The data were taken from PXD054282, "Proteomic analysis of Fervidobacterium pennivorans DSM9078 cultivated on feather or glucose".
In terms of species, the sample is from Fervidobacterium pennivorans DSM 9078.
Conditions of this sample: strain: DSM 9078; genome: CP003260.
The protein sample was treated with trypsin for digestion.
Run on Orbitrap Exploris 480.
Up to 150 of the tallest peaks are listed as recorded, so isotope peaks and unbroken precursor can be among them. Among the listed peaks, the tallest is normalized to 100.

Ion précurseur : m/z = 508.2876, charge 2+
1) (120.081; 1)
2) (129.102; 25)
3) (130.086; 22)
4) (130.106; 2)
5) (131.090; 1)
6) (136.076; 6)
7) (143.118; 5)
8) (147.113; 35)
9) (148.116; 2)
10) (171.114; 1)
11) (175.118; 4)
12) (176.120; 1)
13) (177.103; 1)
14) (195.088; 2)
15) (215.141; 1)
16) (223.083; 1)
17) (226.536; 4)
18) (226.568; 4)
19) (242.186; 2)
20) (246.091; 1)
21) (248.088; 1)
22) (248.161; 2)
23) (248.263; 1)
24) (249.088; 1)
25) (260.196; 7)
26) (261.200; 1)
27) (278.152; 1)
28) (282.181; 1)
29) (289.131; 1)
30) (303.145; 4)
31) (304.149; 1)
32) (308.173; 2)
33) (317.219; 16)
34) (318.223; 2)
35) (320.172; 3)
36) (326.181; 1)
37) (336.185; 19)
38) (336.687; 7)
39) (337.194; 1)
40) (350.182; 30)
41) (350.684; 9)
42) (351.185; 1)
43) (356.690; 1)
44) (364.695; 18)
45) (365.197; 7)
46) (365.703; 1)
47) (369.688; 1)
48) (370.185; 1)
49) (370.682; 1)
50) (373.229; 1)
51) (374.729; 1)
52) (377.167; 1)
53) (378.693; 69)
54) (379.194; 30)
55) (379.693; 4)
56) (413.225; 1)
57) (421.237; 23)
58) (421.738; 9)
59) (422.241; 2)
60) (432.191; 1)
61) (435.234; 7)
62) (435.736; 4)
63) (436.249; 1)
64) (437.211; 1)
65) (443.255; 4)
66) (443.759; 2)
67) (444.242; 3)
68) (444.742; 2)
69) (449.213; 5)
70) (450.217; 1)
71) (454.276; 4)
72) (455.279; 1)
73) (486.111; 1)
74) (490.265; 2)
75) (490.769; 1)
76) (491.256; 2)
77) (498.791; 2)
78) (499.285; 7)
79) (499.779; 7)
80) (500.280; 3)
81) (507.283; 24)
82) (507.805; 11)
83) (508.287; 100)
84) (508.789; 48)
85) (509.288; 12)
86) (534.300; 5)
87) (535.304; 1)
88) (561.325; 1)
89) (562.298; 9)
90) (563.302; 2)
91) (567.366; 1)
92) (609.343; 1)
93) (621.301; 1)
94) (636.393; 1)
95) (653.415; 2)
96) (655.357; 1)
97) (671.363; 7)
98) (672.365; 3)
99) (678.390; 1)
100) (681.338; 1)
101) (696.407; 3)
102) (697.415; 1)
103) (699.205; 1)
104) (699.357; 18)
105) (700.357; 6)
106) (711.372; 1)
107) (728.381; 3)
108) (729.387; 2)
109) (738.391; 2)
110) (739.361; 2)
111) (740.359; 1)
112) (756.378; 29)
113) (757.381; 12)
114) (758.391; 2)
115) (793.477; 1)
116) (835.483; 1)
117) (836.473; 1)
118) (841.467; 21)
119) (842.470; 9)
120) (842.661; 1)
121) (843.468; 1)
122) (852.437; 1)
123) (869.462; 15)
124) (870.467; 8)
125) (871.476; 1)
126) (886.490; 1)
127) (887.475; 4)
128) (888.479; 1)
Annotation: {"147.113": "y(1) +K", "260.196": "y(2) +I", "317.219": "y(3) +G", "454.276": "y(4) +H", "567.366": "y(5) +I", "696.407": "y(6) +E", "320.172": "b(2) +YR", "449.213": "b(3) +E", "562.298": "b(4) +I", "699.357": "b(5) +H", "350.182": "b(5)^2+", "756.378": "b(6) +G", "378.693": "b(6)^2+", "869.462": "b(7) +I", "435.234": "b(7)^2+", "129.102": "y(1)-H2O", "130.086": "y(1)-NH3", "242.186": "y(2)-H2O", "678.390": "y(6)-H2O", "835.483": "y(7)-NH3", "303.145": "b(2)-NH3", "432.191": "b(3)-NH3", "369.688": "b(6)-H2O^2+", "852.437": "b(7)-NH3", "534.300": "a(4)", "671.363": "a(5)", "728.381": "a(6)", "841.467": "a(7)", "499.285": "prec-H2O^2+", "499.779": "prec-NH3^2+", "508.287": "prec^2+", "143.118": "internal-GI-CO", "171.114": "internal-GI", "195.088": "internal-HG", "308.173": "internal-IHG", "437.211": "internal-EIHG", "136.076": "imm Y", "130.106": "y(1)-H2O iso1", "131.090": "y(1)-NH3 iso1", "148.116": "y(1) iso1", "261.200": "y(2) iso1", "304.149": "b(2)-NH3 iso1", "318.223": "y(3) iso1", "350.684": "b(5)^2+ iso1", "351.185": "b(5)^2+ iso2", "379.194": "b(6)^2+ iso1", "379.693": "b(6)^2+ iso2", "435.736": "b(7)^2+ iso1", "450.217": "b(3) iso1", "455.279": "y(4) iso1", "500.280": "prec-NH3^2+ iso1", "508.789": "prec^2+ iso1", "509.288": "prec^2+ iso2", "535.304": "a(4) iso1", "563.302": "b(4) iso1", "672.365": "a(5) iso1", "697.415": "y(6) iso1", "700.357": "b(5) iso1", "729.387": "a(6) iso1", "757.381": "b(6) iso1", "758.391": "b(6) iso2", "842.470": "a(7) iso1", "843.468": "a(7) iso2", "870.467": "b(7) iso1", "871.476": "b(7) iso2"}
Call: YREIHGIK
Reliability: 99%
Lower-ranked matches: none
Modifications: none
Formula: C46H74N14O12
Theoretical neutral mass: 1014.5611 Da
Mass error: -0.4 ppm
Bond coverage: 6 of 7
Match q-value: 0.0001
Source protein: Pyruvate, phosphate dikinase (Ferpe_0884, H9UBV4)
Precursor neutral mass: 1014.561 Da
Stretches of unproven order: Y1-R2